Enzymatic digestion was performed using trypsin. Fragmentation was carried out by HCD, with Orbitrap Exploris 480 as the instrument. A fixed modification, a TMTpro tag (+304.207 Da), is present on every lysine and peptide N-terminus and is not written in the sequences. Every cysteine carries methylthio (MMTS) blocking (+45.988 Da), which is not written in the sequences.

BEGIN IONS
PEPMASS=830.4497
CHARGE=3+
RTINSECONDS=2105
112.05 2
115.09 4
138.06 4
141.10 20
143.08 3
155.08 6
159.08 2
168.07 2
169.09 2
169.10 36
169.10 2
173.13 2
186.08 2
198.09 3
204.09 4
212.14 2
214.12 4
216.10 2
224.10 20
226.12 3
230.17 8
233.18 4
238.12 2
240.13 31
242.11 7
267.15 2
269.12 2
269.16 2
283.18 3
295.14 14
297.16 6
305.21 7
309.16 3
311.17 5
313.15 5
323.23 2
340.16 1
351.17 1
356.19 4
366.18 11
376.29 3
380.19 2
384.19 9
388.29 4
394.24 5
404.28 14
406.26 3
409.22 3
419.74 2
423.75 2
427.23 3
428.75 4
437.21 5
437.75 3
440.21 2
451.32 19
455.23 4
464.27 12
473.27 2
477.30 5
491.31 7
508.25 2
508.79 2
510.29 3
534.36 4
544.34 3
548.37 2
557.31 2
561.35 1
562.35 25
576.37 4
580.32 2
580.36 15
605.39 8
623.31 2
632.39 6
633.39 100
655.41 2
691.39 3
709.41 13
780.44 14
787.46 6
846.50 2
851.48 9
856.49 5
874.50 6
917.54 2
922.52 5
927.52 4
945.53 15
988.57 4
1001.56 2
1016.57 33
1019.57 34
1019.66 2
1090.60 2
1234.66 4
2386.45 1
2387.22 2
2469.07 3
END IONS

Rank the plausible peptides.
* VSAAPGSAAPAAGSAPAAAEEK (prob. 0.99)

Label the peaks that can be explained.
{"b4": 633.39, "internal AP": 169.10, "y7": 1019.57, "b9": 1016.57, "internal AAP": 240.13, "b3": 562.35, "internal PGS-H2O": 224.10, "internal AP-CO": 141.10, "y1": 451.32, "y2": 580.36, "b8": 945.53, "y4": 780.44, "b1": 404.28, "y3": 709.41, "internal PGSAA": 384.19, "y5": 851.48, "a4": 605.39, "cleaved tag": 305.21, "b2": 491.31, "internal PGS": 242.11, "b7": 874.50, "internal AAPG": 297.16, "b6": 787.46, "internal PG": 155.08, "y6": 922.52, "internal AAPA": 311.17, "internal APGS": 313.15, "b7-H2O": 856.49, "b8-H2O": 927.52, "internal AAA": 214.12, "internal AA-CO": 115.09, "a3": 534.36, "a9": 988.57, "y10": 1234.66, "internal PAAGSA": 455.23, "b3-H2O": 544.34, "a1": 376.29, "y3-H2O": 691.39, "internal APG": 226.12, "internal AA": 143.08, "y7++": 510.29, "internal GSA-H2O": 198.09, "internal SA": 159.08, "y8": 1090.60, "y9-H2O++": 580.32, "y7-H2O": 1001.56, "internal GSA": 216.10, "internal PAAAE": 440.21, "a7": 846.50, "a8": 917.54}